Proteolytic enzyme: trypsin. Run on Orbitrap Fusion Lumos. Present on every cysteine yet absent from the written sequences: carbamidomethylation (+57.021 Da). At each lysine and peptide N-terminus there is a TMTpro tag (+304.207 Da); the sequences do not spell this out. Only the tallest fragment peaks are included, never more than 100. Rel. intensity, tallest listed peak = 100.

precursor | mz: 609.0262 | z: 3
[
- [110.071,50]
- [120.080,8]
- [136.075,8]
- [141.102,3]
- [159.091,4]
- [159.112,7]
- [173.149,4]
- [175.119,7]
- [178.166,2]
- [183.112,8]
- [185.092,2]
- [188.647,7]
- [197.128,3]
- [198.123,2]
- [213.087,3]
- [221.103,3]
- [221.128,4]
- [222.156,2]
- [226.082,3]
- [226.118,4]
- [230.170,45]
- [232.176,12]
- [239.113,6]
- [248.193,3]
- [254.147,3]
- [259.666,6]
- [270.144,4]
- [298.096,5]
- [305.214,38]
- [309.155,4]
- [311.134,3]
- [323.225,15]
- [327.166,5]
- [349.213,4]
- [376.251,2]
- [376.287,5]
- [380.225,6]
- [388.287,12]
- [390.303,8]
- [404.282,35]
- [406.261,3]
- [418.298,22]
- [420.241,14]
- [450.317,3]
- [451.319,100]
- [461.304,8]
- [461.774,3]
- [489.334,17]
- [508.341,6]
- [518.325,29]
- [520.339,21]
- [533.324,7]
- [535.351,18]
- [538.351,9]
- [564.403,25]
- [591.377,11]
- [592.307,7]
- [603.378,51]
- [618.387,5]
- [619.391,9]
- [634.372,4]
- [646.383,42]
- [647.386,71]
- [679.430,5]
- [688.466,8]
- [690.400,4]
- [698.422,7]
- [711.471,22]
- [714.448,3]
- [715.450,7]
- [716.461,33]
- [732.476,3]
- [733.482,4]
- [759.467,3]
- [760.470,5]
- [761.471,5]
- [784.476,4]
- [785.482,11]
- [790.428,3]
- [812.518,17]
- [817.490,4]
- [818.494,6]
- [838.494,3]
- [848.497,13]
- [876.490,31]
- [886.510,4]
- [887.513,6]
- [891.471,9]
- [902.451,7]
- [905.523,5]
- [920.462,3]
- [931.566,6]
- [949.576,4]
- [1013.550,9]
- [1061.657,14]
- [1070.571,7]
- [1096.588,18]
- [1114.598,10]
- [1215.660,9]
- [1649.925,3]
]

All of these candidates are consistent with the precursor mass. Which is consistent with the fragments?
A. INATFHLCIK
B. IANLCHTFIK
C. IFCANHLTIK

IANLCHTFIK, listed as B.

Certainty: 99%
Marked peaks: immonium H (110.071); immonium F (120.080); tag ion (305.214); a1 (390.303); b1 (418.298); y1 (451.319); b2 (489.334); y2 (564.403); b3 (603.378); a4 (688.466); y3 (711.471); b4 (716.461); y4 (812.518); a5 (848.497); b5 (876.490); y5-18 (931.566); y5 (949.576); b6 (1013.550); b7-18 (1096.588); b7 (1114.598)